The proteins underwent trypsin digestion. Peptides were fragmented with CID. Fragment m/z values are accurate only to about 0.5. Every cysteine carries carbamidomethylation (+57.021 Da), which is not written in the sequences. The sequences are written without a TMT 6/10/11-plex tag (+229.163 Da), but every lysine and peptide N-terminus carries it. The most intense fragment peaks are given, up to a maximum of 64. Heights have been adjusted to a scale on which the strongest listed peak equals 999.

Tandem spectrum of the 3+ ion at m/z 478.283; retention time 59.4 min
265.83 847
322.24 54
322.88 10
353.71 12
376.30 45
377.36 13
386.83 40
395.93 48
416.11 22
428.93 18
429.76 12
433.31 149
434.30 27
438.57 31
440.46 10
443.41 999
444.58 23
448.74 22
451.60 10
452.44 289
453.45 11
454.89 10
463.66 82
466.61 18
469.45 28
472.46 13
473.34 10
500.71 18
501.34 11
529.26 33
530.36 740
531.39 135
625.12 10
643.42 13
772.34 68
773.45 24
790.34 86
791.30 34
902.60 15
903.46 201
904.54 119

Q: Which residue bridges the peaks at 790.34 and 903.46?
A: Measured gap 113.12 versus residue mass 113.08: a match to leucine or isoleucine (L/I).

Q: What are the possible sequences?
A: SWWTLPGK 0.95

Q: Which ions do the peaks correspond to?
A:
y_3++	265.83
y_4++	322.24
y_1	376.30
y_1 M+1	377.36
b_4-H2O++	386.83
b_4++	395.93
y_2	433.31
y_2 M+1	434.30
b_5-H2O++	443.41
b_5++	452.44
b_7++	529.26
y_3	530.36
y_3 M+1	531.39
y_4	643.42
b_4-H2O	772.34
b_4-H2O M+1	773.45
b_4	790.34
b_4 M+1	791.30
b_5	903.46
b_5 M+1	904.54